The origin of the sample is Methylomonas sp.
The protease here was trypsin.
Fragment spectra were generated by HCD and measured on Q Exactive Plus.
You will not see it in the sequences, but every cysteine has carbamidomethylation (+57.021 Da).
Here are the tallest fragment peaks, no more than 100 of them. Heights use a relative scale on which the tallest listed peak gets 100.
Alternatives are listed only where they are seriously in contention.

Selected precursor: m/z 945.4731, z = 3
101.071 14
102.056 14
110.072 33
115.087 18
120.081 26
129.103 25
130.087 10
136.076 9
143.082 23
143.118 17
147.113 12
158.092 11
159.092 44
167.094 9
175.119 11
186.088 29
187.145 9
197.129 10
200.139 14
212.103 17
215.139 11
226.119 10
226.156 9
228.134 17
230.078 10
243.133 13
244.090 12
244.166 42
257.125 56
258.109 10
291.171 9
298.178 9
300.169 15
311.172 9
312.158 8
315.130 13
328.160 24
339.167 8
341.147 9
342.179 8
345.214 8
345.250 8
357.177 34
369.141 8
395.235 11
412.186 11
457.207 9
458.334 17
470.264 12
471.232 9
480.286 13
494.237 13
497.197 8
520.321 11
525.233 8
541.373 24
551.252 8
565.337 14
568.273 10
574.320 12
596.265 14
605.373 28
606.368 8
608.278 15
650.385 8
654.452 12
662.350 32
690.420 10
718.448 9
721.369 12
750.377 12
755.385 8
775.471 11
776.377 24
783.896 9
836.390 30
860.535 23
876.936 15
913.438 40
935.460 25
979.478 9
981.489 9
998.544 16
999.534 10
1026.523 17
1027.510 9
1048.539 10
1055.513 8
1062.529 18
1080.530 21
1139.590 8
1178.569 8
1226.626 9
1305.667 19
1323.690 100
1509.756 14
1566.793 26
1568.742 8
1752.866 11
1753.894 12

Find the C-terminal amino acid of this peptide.
K, that is, lysine.

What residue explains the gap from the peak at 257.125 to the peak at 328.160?
With a residue mass of 71.037, alanine (A) matches the gap of 71.035.

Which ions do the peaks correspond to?
147.113,y(1) +K
244.166,y(2) +P
345.214,y(3) +T
574.320,y(5) +TQ
776.377,y(7) +SD
913.438,y(8) +H
1026.523,y(9) +L
1139.590,y(10) +L
1226.626,y(11) +S
1323.690,y(12) +P
662.350,y(12) 2+
1509.756,y(13) +W
755.385,y(13) 2+
1566.793,y(14) +G
783.896,y(14) 2+
1752.866,y(15) +W
876.936,y(15) 2+
143.082,b(2) +AA
257.125,b(3) +N
328.160,b(4) +A
457.207,b(5) +E
129.103,y(1)-H2O
130.087,y(1)-NH3
226.156,y(2)-H2O
228.134,y(4)-H2O 2+
1305.667,y(12)-H2O
981.489,y(17)-H2O 2+
497.197,b(6)-NH3
596.265,b(7)-NH3
115.087,a(2)
300.169,a(4)
158.092,internal-AN-CO
186.088,internal-AN
215.139,internal-LE-CO
243.133,internal-LE
258.109,internal-AEG
298.178,internal-PSL
315.130,internal-NAE
339.167,internal-LEN-H2O
357.177,internal-LEN
470.264,internal-LENL
471.232,internal-NLWG
101.071,Q immonium
102.056,E immonium
110.072,H immonium
159.092,W immonium

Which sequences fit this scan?
AANAEGVLENLWGWPSLLHSDTQTPK, 99%

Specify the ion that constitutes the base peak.
The ion y(12) accounts for m/z 1323.690: the last 12 residues (PSLLHSDTQTPK), charge 1+.

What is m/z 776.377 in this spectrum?
Ion: y(7). m/z: 776.377. Corresponds to the last 7 residues (SDTQTPK), charge 1+.

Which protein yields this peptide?
Glycosyl hydrolases family 39 N-terminal catalytic domain-containing protein (A1507_14050, A0A177NCB8, Methylomonas koyamae), residues 391 to 416 (shared; other genes: 1).